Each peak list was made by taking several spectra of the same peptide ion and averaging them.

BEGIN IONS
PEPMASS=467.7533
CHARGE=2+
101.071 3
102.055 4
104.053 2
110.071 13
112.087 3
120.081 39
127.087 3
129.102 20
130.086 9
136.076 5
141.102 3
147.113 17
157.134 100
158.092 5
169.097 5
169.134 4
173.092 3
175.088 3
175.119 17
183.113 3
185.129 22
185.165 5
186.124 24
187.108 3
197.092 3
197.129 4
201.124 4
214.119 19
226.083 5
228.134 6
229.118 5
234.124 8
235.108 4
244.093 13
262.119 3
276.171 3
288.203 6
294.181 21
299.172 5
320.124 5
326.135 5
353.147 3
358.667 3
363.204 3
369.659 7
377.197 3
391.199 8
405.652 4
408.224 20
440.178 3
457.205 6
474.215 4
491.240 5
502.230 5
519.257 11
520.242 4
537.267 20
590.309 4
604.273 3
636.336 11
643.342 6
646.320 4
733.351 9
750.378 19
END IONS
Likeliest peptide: ALNVENFK
Est. probability: 99%
Mods: none; Chemical formula: C42H67N11O13; Calculated monoisotopic mass: 933.4920 Da; Source protein: Outer membrane protein TolC (tolC, P02930); Location: 217-224; Species: Escherichia coli; Order not shown by the fragments: A1-L2
Peak annotations: 102.055 [imm. E], 120.081 [imm. F], 129.102 [y1-H2O], 130.086 [y1-NH3], 147.113 [y1], 157.134 [a2], 185.129 [b2], 186.124 [NV-CO internal], 201.124 [VE-CO internal], 214.119 [NV internal], 226.083 [EN-H2O internal], 228.134 [LN internal], 229.118 [VE internal], 234.124 [NF-CO internal], 244.093 [EN internal], 262.119 [NF internal], 276.171 [y2-H2O], 294.181 [y2], 299.172 [b3], 391.199 [y3-NH3], 408.224 [y3], 457.205 [NVEN internal], 519.257 [y4-H2O], 520.242 [y4-NH3], 537.267 [y4], 636.336 [y5], 733.351 [y6-NH3], 750.378 [y6]

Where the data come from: The sample is from Escherichia coli. Fragmentation method: HCD.